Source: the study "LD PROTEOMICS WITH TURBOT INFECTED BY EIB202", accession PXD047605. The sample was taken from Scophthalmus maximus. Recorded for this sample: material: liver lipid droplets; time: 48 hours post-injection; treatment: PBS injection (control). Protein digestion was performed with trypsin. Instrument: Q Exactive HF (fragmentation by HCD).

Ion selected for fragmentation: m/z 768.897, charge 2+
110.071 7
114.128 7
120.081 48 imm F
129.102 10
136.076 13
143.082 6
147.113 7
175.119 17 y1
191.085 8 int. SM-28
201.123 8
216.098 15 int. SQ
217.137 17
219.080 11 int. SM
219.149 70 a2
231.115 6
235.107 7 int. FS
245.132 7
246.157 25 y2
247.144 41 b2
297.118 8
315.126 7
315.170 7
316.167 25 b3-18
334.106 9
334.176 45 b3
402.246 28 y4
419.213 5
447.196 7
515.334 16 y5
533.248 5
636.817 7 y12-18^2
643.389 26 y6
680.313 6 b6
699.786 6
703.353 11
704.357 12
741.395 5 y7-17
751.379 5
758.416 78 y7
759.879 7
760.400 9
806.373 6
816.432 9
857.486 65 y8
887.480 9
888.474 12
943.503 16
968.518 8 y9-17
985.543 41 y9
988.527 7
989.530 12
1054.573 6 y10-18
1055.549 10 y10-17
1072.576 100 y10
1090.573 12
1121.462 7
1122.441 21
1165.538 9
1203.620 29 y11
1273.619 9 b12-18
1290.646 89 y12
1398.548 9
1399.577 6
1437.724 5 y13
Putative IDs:
- VFSMSQVDQLGVAR (very high)
Formula: C66H109N19O21S | Intensity explained: 72% | Neutral mass: 1535.779 Da